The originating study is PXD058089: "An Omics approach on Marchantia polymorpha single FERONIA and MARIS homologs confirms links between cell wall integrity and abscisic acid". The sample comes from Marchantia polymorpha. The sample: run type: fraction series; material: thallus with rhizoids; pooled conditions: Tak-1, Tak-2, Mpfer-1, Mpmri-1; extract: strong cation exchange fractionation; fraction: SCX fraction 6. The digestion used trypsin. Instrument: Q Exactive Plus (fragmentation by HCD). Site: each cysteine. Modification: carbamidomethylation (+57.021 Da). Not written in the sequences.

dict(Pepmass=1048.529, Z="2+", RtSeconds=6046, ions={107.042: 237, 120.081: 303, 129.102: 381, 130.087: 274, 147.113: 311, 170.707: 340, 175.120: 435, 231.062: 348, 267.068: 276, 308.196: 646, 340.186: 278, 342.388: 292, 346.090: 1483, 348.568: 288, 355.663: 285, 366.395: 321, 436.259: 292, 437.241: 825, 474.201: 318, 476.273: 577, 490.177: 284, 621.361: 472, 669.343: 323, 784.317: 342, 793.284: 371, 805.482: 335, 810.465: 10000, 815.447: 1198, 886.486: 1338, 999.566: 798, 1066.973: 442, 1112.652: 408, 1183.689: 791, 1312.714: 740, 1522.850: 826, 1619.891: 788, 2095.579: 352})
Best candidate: DDDMPPIEAILAPLESEIK [very high, 99%]
Mods: none | Explained intensity: 76% | Observed mass: 2095.043 Da | Order not fixed by the main ion series: P6-I7, P13-E15, S16-I18
Ions assigned:
- y1, 147.113
- y4, 476.273
- y7, 815.447
- y8, 886.486
- y9, 999.566
- y10, 1112.652
- y11, 1183.689
- y14, 1522.850
- y15++, 810.465
- b2, 231.062
- b3, 346.090
- b7, 784.317
- y1-H2O, 129.102
- y1-NH3, 130.087
- PPI internal, 308.196
- PIE internal, 340.186
- PPIE internal, 437.241
- PPIEAI internal, 621.361
- PLESEI internal, 669.343